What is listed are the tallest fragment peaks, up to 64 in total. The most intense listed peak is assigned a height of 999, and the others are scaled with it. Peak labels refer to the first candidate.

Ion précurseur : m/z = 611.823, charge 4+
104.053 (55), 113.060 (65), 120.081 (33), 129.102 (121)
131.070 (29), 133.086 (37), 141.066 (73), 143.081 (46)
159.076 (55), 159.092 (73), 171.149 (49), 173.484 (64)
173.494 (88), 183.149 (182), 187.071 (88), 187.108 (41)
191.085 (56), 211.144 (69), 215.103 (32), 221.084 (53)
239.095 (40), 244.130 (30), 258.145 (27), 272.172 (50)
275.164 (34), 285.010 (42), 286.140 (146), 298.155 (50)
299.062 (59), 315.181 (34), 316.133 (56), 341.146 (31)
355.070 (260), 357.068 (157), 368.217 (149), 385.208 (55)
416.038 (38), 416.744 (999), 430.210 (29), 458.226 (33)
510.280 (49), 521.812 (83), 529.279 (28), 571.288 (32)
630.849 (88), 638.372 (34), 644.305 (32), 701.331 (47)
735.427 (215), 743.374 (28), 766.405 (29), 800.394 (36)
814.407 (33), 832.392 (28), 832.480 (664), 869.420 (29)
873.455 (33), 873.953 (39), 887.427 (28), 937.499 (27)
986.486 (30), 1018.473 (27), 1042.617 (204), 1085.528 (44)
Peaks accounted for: y2 (272.172); y4 (510.280); y5 (638.372); y6 (735.427); y6^2 (368.217); y7 (832.480); y7^2 (416.744); y9 (1042.617); y9^2 (521.812); y11^2 (630.849); y14^2 (766.405); y16^2 (873.455); y17^2 (937.499); b2 (187.071); b3 (286.140); b4 (385.208); b5 (571.288); b7 (814.407); b10 (1085.528); a2 (159.076); a3 (258.145); int. PI-CO (183.149); int. VS (187.108); int. PI (211.144); int. DV (215.103); int. KD (244.130); int. WK (315.181); int. SMP (316.133); int. WKD (430.210); int. KDVD (458.226); int. VWKD (529.279); imm(M) (104.053); imm(W) (159.092); y16^2+i (873.953)
Best candidate: ADVVWKDVDGVSMPIPPKTHPR [0.99]
Elemental formula: C110H174N30O31S; Theoretical neutral mass: 2443.2682 Da; Matched intensity: 69%; Cleavages seen: 15 of 21; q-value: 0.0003; Residues whose order the peaks leave open: A1-D2, D9-G10, S12-M13, P14-I15, T19-H20, P21-R22

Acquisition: Peptides were produced with trypsin as the protease. The measurements used Orbitrap Fusion as the mass spectrometer and HCD for fragmentation.